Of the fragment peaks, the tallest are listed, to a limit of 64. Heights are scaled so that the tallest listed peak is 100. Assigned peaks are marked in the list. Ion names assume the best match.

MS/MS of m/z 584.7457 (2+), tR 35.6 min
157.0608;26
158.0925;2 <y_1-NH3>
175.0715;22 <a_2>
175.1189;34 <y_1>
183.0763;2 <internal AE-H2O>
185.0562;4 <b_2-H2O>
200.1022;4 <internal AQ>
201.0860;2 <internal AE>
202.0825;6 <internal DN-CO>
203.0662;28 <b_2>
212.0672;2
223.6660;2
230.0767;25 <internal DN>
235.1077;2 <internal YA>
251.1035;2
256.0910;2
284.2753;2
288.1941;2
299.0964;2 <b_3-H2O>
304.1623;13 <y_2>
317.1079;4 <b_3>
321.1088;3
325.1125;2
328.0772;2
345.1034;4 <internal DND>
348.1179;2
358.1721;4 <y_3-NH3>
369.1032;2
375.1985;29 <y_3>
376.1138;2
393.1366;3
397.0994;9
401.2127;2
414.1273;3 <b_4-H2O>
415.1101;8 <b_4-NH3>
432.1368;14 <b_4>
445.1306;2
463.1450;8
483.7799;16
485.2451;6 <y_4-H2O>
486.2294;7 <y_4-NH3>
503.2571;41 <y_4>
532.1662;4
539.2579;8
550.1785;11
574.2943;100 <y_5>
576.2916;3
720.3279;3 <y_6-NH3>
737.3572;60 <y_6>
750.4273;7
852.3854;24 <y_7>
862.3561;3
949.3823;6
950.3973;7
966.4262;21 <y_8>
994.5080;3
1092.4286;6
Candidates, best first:
1. SDNDYAQAER (confidence 0.99)
Chemical formula: C46H69N15O21
Calculated monoisotopic mass: 1167.4792 Da
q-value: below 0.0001
Protein: Co-chaperone DjlA N-terminal domain-containing protein (SPO1309, Q5LTV3)
Organism: Ruegeria pomeroyi
Order taken from the database: S1-D2

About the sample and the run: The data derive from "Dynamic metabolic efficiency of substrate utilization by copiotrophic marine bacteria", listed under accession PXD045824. Species listed for the study: Alteromonas macleodii and Ruegeria pomeroyi DSS-3. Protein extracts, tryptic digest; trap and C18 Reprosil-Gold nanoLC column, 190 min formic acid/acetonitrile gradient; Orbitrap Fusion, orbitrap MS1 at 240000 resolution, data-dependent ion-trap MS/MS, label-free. Cleaved with trypsin. The experiment used Orbitrap Fusion as its mass spectrometer.